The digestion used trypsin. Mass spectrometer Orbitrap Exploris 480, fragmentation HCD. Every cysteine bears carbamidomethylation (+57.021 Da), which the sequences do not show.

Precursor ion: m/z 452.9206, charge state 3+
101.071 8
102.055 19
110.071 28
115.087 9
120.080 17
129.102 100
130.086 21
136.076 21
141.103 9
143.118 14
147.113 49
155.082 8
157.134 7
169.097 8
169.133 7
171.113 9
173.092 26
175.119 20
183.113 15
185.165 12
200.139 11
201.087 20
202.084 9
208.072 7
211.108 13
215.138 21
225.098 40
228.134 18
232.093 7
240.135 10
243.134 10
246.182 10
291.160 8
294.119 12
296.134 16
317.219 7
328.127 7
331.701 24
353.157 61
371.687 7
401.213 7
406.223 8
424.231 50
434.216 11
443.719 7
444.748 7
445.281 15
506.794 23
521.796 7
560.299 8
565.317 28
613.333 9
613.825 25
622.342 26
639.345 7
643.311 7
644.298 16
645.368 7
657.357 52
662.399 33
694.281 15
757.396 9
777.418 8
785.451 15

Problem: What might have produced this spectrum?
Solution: INSGSIKPN[Deamidated]QAVK, 0.98

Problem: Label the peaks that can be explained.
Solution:
- imm Q, 101.07
- y1-H2O, 129.10
- y1-NH3, 130.09
- y1, 147.11
- a2, 200.14
- b2-NH3, 211.11
- b2, 228.13
- internal SGS, 232.09
- y2, 246.18
- y3, 317.22
- y4, 445.28
- y10++, 521.80
- y5, 560.30
- y11++, 565.32
- y12-H2O++, 613.33
- y12-NH3++, 613.83
- y12++, 622.34
- y6, 657.36
- y7, 785.45